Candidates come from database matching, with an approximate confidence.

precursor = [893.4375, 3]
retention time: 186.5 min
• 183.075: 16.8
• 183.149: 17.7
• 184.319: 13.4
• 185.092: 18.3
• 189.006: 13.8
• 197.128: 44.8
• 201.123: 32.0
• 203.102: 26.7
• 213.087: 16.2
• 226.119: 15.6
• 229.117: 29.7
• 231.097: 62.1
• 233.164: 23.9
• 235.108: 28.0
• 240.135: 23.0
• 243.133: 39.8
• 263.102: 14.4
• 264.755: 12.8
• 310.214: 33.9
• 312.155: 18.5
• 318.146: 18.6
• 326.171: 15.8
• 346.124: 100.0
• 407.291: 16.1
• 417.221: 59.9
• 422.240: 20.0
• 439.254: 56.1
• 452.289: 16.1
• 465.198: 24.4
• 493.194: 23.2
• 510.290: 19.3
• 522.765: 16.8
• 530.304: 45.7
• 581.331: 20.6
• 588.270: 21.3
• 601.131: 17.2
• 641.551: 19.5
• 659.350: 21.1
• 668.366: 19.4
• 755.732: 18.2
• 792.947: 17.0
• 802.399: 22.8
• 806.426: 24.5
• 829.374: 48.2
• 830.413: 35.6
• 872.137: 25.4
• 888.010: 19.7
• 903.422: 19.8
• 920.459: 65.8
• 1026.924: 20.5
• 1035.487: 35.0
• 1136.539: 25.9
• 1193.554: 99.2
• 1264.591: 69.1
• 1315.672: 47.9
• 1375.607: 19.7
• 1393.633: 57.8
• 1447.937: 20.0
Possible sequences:
- TEDFLPVLEAAVEAGTDNFEIGGGAR: 99%
Modifications: none
Elemental formula: C117H180N30O42
Calculated mass: 2677.2871 Da
Precursor mass error: +1.3 ppm
Share of listed intensity explained: 63%
Cleavages seen: 13 of 25
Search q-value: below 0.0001
Protein: Oxaloacetate decarboxylase, alpha subunit (oadA, Q8KE56)
Residues: 25-50
Organism: Chlorobaculum tepidum
Measured neutral mass: 2677.291 Da
Order taken from the database: T1-E2, L5-V7, L8-V12, N18-F19, G22-R26
Fragment assignments:
• 183.075: 16.8 = ?
• 183.149: 17.7 = ?
• 184.319: 13.4 = ?
• 185.092: 18.3 = ?
• 189.006: 13.8 = ?
• 197.128: 44.8 = int. PV
• 201.123: 32.0 = int. VE-CO
• 203.102: 26.7 = a2
• 213.087: 16.2 = b2-H2O
• 226.119: 15.6 = ?
• 229.117: 29.7 = int. VE
• 231.097: 62.1 = b2
• 233.164: 23.9 = ?
• 235.108: 28.0 = int. DF-CO
• 240.135: 23.0 = ?
• 243.133: 39.8 = int. LE
• 263.102: 14.4 = int. DF
• 264.755: 12.8 = ?
• 310.214: 33.9 = int. LPV
• 312.155: 18.5 = ?
• 318.146: 18.6 = ?
• 326.171: 15.8 = ?
• 346.124: 100.0 = b3
• 407.291: 16.1 = ?
• 417.221: 59.9 = y5
• 422.240: 20.0 = ?
• 439.254: 56.1 = int. PVLE
• 452.289: 16.1 = ?
• 465.198: 24.4 = a4
• 493.194: 23.2 = b4
• 510.290: 19.3 = int. PVLEA
• 522.765: 16.8 = ?
• 530.304: 45.7 = y6
• 581.331: 20.6 = int. PVLEAA
• 588.270: 21.3 = b5-H2O
• 601.131: 17.2 = ?
• 641.551: 19.5 = ?
• 659.350: 21.1 = y7
• 668.366: 19.4 = ?
• 755.732: 18.2 = ?
• 792.947: 17.0 = ?
• 802.399: 22.8 = b7
• 806.426: 24.5 = ?
• 829.374: 48.2 = ?
• 830.413: 35.6 = ?
• 872.137: 25.4 = ?
• 888.010: 19.7 = ?
• 903.422: 19.8 = ?
• 920.459: 65.8 = y9
• 1026.924: 20.5 = ?
• 1035.487: 35.0 = y10
• 1136.539: 25.9 = y11
• 1193.554: 99.2 = y12
• 1264.591: 69.1 = y13
• 1315.672: 47.9 = ?
• 1375.607: 19.7 = ?
• 1393.633: 57.8 = y14
• 1447.937: 20.0 = ?

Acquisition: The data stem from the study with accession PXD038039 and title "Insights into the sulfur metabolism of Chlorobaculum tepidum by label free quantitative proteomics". Sample: Chlorobaculum tepidum TLS. Recorded for this sample: material: whole cell lysate; time: 40 hours post incubation. Proteins were cut into peptides with trypsin. The spectra were recorded with HCD fragmentation.